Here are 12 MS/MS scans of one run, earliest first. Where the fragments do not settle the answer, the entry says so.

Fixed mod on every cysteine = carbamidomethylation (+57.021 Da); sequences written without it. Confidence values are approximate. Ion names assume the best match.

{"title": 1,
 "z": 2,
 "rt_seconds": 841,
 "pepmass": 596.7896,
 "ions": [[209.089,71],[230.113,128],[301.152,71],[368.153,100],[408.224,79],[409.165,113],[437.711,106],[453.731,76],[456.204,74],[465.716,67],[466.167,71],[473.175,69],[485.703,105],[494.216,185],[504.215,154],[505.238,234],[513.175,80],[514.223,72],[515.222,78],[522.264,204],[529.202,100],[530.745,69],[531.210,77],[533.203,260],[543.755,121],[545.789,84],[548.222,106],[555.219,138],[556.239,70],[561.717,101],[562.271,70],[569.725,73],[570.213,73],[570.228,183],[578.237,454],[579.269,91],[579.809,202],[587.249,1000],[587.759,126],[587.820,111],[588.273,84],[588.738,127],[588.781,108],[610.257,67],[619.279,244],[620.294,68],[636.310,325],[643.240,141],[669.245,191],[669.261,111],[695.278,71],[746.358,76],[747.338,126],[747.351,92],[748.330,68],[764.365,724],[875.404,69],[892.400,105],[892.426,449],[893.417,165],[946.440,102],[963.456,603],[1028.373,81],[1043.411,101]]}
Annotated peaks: none
Peptide call: no peptide assigned

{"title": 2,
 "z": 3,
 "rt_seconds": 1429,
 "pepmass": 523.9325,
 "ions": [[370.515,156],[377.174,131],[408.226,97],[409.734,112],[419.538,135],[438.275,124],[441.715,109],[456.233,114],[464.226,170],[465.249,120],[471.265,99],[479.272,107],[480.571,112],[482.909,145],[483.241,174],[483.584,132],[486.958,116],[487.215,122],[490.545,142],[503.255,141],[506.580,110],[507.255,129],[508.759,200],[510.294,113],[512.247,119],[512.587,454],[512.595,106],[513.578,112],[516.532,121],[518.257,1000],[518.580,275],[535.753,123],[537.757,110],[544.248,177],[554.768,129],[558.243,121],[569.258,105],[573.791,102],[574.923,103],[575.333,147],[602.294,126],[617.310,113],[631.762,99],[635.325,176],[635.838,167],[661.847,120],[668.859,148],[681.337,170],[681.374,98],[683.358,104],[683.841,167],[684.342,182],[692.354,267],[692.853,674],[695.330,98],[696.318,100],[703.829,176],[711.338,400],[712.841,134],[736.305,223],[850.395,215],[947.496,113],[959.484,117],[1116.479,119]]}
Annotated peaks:
y3: 438.28
y4: 575.33
y10++: 635.33
y11++: 692.35
b6++: 377.17
y7-NH3++: 465.25
y11-H2O++: 683.36
y11-NH3++: 683.84
b6-NH3: 736.31
b9-NH3++: 558.24
b11-NH3++: 703.83
p-NH3+++: 518.26
y11-NH3++ M+1: 684.34
Peptide call: WNSHVEIEHYKK
Reliability: tentative

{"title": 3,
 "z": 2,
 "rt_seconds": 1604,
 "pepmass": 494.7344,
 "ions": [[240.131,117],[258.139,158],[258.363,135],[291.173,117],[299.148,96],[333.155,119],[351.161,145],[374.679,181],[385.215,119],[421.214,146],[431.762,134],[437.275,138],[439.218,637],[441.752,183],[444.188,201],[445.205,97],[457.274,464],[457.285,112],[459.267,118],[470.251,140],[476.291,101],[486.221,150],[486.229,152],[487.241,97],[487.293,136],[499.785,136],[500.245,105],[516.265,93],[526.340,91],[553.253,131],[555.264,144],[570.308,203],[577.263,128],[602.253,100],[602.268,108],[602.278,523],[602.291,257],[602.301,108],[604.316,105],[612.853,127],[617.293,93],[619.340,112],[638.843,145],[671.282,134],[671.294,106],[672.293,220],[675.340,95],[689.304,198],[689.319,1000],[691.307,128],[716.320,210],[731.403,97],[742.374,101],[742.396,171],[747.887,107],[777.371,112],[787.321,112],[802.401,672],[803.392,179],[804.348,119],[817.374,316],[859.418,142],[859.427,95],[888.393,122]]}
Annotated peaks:
y3: 439.22
y4: 602.28
y5: 689.32
y6: 802.40
y7: 859.42
y3-H2O: 421.21
y5-H2O: 671.29
y5-NH3: 672.29
p-NH3++: 486.22
Peptide call: EGLSYYEK
Reliability: good
PTMs: none
Elemental formula: C45H65N9O16
Mass error: -0.7 ppm
Bond coverage: 5 of 7
Organism: Candidatus Lokiarchaeum

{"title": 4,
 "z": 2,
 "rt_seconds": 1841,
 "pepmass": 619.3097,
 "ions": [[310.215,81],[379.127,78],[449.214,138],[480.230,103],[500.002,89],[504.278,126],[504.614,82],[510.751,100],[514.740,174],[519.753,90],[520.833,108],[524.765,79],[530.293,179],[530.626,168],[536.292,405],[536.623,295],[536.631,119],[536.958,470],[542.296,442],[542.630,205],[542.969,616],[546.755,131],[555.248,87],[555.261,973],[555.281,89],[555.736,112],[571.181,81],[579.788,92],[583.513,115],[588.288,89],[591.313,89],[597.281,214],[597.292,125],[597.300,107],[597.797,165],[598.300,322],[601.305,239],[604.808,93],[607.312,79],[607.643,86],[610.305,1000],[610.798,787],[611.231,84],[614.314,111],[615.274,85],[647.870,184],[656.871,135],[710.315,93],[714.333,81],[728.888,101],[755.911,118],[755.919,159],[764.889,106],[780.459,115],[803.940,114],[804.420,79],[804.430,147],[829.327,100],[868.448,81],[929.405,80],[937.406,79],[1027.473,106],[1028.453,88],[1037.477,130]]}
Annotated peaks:
y5: 449.21
y7: 710.32
y10: 1037.48
p-H2O++: 610.31
p-NH3++: 610.80
Peptide call: VTNNVNFGGMGK
Reliability: speculative

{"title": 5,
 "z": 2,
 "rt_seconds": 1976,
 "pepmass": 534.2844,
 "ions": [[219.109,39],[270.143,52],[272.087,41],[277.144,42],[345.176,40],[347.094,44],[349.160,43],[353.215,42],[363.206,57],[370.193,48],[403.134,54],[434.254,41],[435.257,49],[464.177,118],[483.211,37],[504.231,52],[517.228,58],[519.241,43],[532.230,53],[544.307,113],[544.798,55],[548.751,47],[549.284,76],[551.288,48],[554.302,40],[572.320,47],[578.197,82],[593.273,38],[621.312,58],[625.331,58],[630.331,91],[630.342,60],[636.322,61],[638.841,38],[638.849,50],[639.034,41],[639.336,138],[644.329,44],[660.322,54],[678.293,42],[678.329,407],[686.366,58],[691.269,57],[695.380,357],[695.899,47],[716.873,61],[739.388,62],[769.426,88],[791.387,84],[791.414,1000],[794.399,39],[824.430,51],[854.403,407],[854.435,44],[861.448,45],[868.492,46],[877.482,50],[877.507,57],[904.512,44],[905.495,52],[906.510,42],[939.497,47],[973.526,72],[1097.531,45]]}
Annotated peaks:
y4: 434.25
y5: 549.28
y6: 678.33
y7: 791.41
y8: 904.51
y6-H2O: 660.32
Peptide call: YIIEDSSIK
Reliability: good
PTMs: none
Elemental formula: C48H78N10O17
Mass error: -0.4 ppm
Bond coverage: 5 of 8
Organism: Candidatus Lokiarchaeum

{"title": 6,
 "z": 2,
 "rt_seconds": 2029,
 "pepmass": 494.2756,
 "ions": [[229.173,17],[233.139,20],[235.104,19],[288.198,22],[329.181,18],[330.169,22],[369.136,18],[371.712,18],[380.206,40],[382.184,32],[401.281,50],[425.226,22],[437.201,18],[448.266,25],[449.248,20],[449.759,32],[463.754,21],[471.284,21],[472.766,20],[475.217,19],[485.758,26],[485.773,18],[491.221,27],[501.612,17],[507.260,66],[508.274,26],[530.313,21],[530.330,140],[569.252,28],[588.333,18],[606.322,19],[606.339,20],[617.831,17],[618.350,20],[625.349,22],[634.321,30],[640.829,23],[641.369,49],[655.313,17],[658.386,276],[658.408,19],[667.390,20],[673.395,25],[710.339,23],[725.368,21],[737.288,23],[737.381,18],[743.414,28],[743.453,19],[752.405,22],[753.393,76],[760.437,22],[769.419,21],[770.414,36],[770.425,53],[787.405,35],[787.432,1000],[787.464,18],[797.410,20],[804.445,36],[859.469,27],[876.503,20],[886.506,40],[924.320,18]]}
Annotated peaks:
y2: 288.20
y3: 401.28
y4: 530.33
y5: 658.39
y6: 787.43
y7: 886.51
b3: 330.17
y5-NH3: 641.37
y6-H2O: 769.42
y6-NH3: 770.41
b5-H2O: 569.25
p-NH3++: 485.76
Peptide call: TVEQELLR
Reliability: firm
PTMs: none
Elemental formula: C42H74N12O15
Mass error: -3.0 ppm
Bond coverage: 6 of 7
Organism: Candidatus Lokiarchaeum

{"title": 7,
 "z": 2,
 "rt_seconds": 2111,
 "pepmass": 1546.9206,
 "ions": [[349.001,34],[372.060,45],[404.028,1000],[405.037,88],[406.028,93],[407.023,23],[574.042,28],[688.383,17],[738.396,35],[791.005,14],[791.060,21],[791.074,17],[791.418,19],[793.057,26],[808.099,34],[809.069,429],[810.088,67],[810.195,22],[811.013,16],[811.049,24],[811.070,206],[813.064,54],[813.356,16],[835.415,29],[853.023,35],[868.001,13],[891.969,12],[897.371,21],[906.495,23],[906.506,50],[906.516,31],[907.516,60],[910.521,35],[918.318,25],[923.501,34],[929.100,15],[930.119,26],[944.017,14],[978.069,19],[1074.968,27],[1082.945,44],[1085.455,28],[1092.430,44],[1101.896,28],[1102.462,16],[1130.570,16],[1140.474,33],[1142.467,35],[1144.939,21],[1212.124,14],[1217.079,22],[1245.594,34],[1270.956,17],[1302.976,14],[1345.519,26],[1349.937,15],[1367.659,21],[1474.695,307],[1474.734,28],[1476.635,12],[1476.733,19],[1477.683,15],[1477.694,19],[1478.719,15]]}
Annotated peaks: none
Peptide call: none found

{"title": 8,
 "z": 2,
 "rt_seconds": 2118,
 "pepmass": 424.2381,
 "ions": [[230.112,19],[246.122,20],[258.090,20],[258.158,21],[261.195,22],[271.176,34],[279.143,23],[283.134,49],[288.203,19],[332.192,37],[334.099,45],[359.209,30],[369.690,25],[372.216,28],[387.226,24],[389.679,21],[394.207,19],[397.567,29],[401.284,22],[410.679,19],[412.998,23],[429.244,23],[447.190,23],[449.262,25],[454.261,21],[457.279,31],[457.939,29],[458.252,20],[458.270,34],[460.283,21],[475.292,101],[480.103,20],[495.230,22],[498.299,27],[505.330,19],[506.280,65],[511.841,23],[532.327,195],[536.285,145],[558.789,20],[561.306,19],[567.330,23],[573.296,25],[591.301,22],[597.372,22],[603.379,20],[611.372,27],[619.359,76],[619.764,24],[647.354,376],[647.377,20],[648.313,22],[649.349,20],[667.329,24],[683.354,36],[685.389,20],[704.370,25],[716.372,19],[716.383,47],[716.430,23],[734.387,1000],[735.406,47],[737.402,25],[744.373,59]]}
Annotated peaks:
y2: 288.20
y3: 401.28
y4: 532.33
y5: 647.35
y6: 734.39
b4: 447.19
y2-NH3: 271.18
y6-H2O: 716.37
Peptide call: ISDMILR
Reliability: good
PTMs: none
Elemental formula: C36H66N10O11S
Mass error: -2.0 ppm
Bond coverage: 5 of 6
Organism: Candidatus Lokiarchaeum

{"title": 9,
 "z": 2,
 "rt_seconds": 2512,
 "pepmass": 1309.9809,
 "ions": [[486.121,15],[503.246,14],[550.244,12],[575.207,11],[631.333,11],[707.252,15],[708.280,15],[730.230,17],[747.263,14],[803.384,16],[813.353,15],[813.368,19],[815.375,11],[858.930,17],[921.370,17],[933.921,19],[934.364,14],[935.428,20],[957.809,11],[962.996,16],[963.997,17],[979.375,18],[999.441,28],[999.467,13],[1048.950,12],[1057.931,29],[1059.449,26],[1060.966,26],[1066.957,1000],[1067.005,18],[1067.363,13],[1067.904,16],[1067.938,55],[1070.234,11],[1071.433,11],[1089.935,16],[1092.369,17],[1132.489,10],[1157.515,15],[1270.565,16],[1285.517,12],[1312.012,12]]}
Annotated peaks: none
Peptide call: unassigned

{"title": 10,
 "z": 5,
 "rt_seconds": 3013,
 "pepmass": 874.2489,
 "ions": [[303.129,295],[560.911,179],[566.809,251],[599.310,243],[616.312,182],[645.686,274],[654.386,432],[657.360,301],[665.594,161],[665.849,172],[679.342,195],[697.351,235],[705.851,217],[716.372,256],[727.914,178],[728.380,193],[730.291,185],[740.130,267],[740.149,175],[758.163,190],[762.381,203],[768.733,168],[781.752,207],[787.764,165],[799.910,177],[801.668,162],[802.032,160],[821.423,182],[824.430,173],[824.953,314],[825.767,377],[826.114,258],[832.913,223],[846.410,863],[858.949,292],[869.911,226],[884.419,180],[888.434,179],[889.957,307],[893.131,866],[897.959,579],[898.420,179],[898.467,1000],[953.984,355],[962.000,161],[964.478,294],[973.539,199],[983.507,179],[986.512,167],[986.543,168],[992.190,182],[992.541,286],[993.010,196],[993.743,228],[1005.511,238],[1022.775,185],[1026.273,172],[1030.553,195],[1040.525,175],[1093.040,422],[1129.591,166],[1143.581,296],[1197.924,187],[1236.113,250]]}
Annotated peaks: none
Peptide call: not identified

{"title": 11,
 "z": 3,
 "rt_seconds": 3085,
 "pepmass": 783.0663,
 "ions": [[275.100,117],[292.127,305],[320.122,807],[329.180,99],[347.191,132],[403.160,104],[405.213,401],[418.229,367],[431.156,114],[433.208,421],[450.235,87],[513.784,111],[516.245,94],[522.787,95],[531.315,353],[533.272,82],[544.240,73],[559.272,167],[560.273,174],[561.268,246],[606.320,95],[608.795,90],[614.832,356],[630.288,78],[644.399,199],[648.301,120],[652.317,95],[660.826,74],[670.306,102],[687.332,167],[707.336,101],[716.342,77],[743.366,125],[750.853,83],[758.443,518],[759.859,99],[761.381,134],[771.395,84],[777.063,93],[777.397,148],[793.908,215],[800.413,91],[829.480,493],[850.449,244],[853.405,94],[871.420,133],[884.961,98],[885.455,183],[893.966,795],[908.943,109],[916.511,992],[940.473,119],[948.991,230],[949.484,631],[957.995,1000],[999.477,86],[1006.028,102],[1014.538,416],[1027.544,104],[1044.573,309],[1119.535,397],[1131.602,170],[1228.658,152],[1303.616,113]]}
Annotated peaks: none
Peptide call: not identified
Some peaks fit a peptide that may have been co-isolated: NGFIQSLKDDPSQSANLLAEAK [z=3] - y3 347.19, y4 418.23, y5 531.32, y6 644.40, y7 758.44, y8 829.48, y9 916.51, y10 1044.57, y11 1131.60, y12 1228.66

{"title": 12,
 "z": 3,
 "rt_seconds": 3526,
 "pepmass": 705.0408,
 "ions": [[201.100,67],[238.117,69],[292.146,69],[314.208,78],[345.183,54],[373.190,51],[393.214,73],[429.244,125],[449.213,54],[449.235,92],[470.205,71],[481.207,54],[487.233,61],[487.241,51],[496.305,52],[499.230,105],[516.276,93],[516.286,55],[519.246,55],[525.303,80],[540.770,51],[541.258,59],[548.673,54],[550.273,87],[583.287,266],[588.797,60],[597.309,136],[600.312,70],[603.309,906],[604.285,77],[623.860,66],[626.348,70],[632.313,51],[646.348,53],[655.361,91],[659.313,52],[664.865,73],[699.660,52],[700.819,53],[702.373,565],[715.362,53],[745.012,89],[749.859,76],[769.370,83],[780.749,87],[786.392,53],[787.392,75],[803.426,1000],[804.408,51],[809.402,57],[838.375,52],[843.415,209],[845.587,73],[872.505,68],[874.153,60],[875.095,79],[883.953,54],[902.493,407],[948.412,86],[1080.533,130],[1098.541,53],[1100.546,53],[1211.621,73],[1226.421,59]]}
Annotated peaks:
y7: 803.43
y8: 902.49
b9: 1098.54
b10: 1211.62
b15++: 883.95
y7-NH3: 786.39
y7-H2O++: 393.21
b9-H2O: 1080.53
b9-H2O++: 540.77
b9-NH3++: 541.26
b10-H2O++: 597.31
Peptide call: M(+15.99)LSNNKEKHLVLNNDISK
Reliability: tentative

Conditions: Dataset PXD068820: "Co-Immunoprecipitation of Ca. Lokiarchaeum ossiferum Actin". The sample under study is from Candidatus Lokiarchaeum ossiferum. Mild formaldehyde crosslinking, detergent lysis, anti-Lokiactin or IgG magnetic-bead IP; on-bead LysC/trypsin digestion, C18 StageTips; nanoLC (Aurora C18, 60 min gradient) on timsTOF HT in DDA-PASEF mode; FragPipe label-free quantification. Sample details: material: formaldehyde-crosslinked cell lysate; treatment: anti-Lokiactin antibody pull-down; extract: immunoprecipitation, on-bead digest. Proteins were proteolysed with trypsin. The spectra were recorded on timsTOF HT.